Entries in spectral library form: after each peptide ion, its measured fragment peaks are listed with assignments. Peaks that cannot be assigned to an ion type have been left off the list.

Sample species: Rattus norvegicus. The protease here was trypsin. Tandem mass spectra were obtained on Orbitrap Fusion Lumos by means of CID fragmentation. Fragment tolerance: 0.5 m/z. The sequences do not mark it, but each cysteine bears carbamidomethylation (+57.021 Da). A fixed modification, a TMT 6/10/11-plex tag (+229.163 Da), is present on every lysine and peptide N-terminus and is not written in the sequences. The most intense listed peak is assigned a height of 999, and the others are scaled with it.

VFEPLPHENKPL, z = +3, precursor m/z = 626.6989
523.43 108 y(7)-H2O 2+
525.52 81 b(7) 2+
532.39 536 y(7) 2+
550.74 999 b(10) 3+
589.94 90 b(8) 2+
605.34 359 b(3)
637.36 120 y(9) 2+
646.91 87 b(9) 2+
700.41 117 y(4)
701.66 129 y(10) 2+
811.46 52 y(5)-H2O
815.45 505 b(5)
816.51 140 b(5) 13C
829.46 143 y(5)
966.52 58 y(6)
1063.68 61 y(7)
Certainty: very high

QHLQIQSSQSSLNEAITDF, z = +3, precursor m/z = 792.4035
382.17 89 y(3)
489.31 38 b(6) 2+
566.23 47 y(5)
640.46 92 b(9) 2+
684.09 137 b(10) 2+
727.37 96 b(11) 2+
775.06 135 b(12)-H2O 2+
783.88 72 b(12) 2+
809.42 29 y(7)
841.16 92 b(13) 2+
905.67 202 b(14) 2+
941.24 240 b(15) 2+
997.87 999 b(16) 2+
1048.30 254 b(17) 2+
1105.91 125 b(18) 2+
Certainty: very high

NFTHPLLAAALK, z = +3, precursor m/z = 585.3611
365.30 69 b(4) 2+
376.26 387 y(1)
413.85 35 b(5) 2+
470.38 432 b(6) 2+
489.34 430 y(2)
490.32 47 y(2) 13C
513.48 167 y(8) 2+
526.86 659 b(7) 2+
560.40 368 y(3)
561.52 129 y(3) 13C
562.46 795 b(8) 2+
597.98 593 b(9) 2+
631.38 299 y(4)
633.55 999 b(10) 2+
689.90 327 b(11) 2+
702.45 262 y(5)
703.37 74 y(5) 13C
729.42 195 b(4)
730.44 55 b(4) 13C
815.57 162 y(6)
Certainty: very high

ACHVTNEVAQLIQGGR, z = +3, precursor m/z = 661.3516
289.15 220 y(3)
399.86 210 b(5) 2+
417.18 325 y(4)
521.24 999 b(7) 2+
530.27 580 y(5)
570.82 740 b(8) 2+
598.28 210 b(3)
606.51 702 b(9) 2+
643.35 499 y(6)
644.40 217 y(6) 13C
655.40 239 precursor-H2O 3+
670.41 479 b(10) 2+
727.07 915 b(11) 2+
771.23 519 y(7)
783.52 234 b(12) 2+
842.49 658 y(8)
847.53 398 b(13) 2+
875.85 205 b(14) 2+
941.62 257 y(9)
Certainty: very high

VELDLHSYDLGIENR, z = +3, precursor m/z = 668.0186
289.19 58 y(2)
418.21 41 y(3)
468.75 213 b(6) 2+
503.25 132 b(7)-H2O 2+
512.22 148 b(7) 2+
584.95 76 b(8)-H2O 2+
588.29 204 y(5)
593.44 78 y(10)-H2O 2+
602.29 280 y(10) 2+
642.39 120 b(9)-H2O 2+
649.95 559 y(11)-H2O 2+
651.28 409 b(9) 2+
658.85 883 y(11) 2+
662.05 335 precursor-H2O 3+
686.38 999 b(4)
687.39 99 b(4) 13C
701.36 217 y(6)
707.97 129 b(10) 2+
736.46 126 b(11) 2+
772.91 50 y(13) 2+
793.01 64 b(12) 2+
799.47 349 b(5)
816.36 117 y(7)
848.49 47 b(13)-H2O 2+
857.59 172 b(13) 2+
979.48 193 y(8)
1066.51 405 y(9)
1067.47 88 y(9) 13C
Certainty: very high